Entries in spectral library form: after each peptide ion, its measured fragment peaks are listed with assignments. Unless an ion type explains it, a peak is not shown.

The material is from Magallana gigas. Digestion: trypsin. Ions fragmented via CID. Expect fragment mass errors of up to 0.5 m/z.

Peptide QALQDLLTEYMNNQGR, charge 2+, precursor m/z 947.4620
474.22 6 y4
538.31 9 b5-H2O
539.17 27 b5-NH3
588.28 28 y5
652.31 21 b6-NH3
719.34 30 y6
720.32 6 y6 iso1
765.50 9 b7-NH3
782.41 13 b7
848.08 13 y14++
865.42 9 b8-H2O
866.55 19 b8-NH3
882.36 58 y7
938.52 100 precursor-H2O++
994.47 12 b9-H2O
1011.35 33 y8
1095.35 7 y9-NH3
1112.43 72 y9
1113.40 19 y9 iso1
1158.56 8 b10-NH3
1175.57 9 b10
1225.49 33 y10
1226.50 12 y10 iso1
1338.61 18 y11
1453.60 12 y12
1581.68 6 y13
How sure: 99%

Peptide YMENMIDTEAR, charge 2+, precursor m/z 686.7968
267.17 15 a2
476.33 17 y4
591.34 63 y5
592.40 16 y5 iso1
669.38 89 b5
678.24 100 precursor-H2O++
704.41 73 y6
705.48 18 y6 iso1
782.41 19 b6
835.43 22 y7
949.45 31 y8
1078.48 54 y9
1079.47 22 y9 iso1
How sure: 99%